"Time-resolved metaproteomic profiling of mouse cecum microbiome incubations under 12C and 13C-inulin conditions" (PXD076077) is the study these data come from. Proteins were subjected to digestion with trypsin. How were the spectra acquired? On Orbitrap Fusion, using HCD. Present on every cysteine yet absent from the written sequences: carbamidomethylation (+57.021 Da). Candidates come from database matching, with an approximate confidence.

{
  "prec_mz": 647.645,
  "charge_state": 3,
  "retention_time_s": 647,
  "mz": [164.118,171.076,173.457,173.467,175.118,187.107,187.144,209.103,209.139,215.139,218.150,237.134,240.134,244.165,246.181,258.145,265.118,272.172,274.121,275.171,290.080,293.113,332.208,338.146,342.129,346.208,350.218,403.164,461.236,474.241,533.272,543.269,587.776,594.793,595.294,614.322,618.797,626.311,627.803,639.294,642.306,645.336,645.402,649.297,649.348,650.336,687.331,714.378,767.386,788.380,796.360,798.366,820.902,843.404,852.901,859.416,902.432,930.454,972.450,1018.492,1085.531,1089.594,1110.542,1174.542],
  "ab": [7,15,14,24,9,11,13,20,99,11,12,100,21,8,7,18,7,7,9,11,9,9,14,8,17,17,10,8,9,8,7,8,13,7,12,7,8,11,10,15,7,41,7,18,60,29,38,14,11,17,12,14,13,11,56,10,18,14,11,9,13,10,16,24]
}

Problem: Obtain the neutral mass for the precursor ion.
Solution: 1939.913 Da = 3 × (m/z − 1.00728).

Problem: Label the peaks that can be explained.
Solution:
275.17: y2 +QK
346.21: y3 +A
461.24: y4 +D
687.33: y6 +PE
788.38: y7 +T
859.42: y8 +A
930.45: y9 +A
1174.54: y11 +PM[Oxidation]
587.78: y11 2+
796.36: y14 2+ +CEK
852.90: y15 2+ +L
902.43: y16 2+ +V
237.13: b2 +HV
350.22: b3 +L
639.29: b5 +CE
767.39: b6 +K
627.80: b11 2+
798.37: b14 2+ +PED
258.15: y2-NH3
1110.54: y11-CH4SO
820.90: y15-CH4SO 2+
332.21: b3-H2O
618.80: b11-H2O 2+
209.14: a2
626.31: precursor-CH4SO 3+
274.12: LC internal
290.08: CE internal
342.13: PED internal
403.16: LCE internal

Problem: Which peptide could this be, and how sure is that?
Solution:
1) HVLCEKPM[Oxidation]AATPEDAQK, probability 99%